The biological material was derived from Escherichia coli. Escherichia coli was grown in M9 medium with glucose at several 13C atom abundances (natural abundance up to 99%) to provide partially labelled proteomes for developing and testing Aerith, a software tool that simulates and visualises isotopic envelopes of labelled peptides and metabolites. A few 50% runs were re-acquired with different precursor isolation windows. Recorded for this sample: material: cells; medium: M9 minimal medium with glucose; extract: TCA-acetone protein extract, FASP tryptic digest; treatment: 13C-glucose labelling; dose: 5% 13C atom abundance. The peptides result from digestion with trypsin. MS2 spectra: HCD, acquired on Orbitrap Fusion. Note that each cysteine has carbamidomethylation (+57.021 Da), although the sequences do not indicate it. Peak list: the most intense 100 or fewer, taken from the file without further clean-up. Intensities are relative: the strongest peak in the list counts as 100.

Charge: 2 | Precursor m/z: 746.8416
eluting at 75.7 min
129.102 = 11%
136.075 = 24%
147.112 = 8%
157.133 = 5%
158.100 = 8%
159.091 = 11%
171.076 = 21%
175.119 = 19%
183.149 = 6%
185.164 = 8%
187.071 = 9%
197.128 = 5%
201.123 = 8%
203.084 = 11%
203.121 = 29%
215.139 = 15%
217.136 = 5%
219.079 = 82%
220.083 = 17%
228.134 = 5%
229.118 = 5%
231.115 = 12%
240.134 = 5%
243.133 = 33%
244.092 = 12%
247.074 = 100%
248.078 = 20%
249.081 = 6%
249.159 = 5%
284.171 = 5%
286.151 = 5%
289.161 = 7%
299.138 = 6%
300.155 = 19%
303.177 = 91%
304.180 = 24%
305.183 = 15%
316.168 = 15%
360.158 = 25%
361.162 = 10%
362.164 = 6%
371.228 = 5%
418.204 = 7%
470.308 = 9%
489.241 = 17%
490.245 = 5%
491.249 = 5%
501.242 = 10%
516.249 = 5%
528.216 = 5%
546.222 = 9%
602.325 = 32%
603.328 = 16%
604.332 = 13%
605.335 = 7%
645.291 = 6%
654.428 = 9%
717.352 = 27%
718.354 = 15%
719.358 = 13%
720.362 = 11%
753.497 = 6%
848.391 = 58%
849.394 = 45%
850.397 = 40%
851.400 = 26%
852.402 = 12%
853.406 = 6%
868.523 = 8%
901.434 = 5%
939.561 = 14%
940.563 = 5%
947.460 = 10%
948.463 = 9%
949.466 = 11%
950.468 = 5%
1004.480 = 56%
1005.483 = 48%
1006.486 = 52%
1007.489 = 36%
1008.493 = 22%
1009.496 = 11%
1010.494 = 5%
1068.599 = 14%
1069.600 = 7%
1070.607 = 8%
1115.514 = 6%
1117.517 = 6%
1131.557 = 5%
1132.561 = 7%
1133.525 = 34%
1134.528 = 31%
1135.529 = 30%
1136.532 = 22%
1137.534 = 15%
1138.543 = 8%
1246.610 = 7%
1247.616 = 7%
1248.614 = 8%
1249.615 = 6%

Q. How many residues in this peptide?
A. A total of 13 residues.

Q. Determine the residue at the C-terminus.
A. Arginine (R)

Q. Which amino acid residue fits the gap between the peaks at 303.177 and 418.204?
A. Gap 115.027: aspartate (D), residue mass 115.027.

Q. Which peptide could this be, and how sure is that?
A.
* DMLEGVMDIADQR: 99%

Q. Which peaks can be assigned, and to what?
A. 175.12 is y1+; 187.07 is int. EG; 201.12 is int. DI-CO; 203.12 is int. VM-CO; 215.14 is int. LE-CO; 219.08 is a2+; 220.08 is a2+ 13C; 229.12 is int. DI; 231.12 is int. VM; 243.13 is int. LE; 244.09 is int. DQ; 247.07 is b2+; 248.08 is b2+ 13C; 249.08 is b2+ 13C2; 286.15 is y2-NH3+; 300.16 is int. LEG; 303.18 is y2+; 304.18 is y2+ 13C; 360.16 is b3+; 361.16 is b3+ 13C; 418.20 is y3+; 489.24 is y4+; 490.25 is y4+ 13C; 528.22 is b5-H2O+; 546.22 is b5+; 602.33 is y5+; 603.33 is y5+ 13C; 604.33 is y5+ 13C2; 605.34 is y5+ 13C3; 645.29 is b6+; 717.35 is y6+; 718.35 is y6+ 13C; 719.36 is y6+ 13C2; 720.36 is y6+ 13C3; 848.39 is y7+; 849.39 is y7+ 13C; 850.40 is y7+ 13C2; 851.40 is y7+ 13C3; 947.46 is y8+; 948.46 is y8+ 13C; 1004.48 is y9+; 1005.48 is y9+ 13C; 1006.49 is y9+ 13C2; 1007.49 is y9+ 13C3; 1115.51 is y10-H2O+; 1133.53 is y10+; 1134.53 is y10+ 13C; 1135.53 is y10+ 13C2; 1136.53 is y10+ 13C3; 1246.61 is y11+; 1247.62 is y11+ 13C; 1248.61 is y11+ 13C2; 1249.62 is y11+ 13C3

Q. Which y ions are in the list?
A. y1, y2, y3, y4, y5, y6, y7, y8, y9, y10 and y11.

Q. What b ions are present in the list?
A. b2, b3, b5 and b6.

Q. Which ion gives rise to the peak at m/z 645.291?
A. m/z 645.291 represents b6+, namely the first 6 residues (DMLEGV), charge 1+.

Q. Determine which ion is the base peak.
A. The ion at m/z 247.074 is b2+, corresponding to the first 2 residues (DM), charge 1+.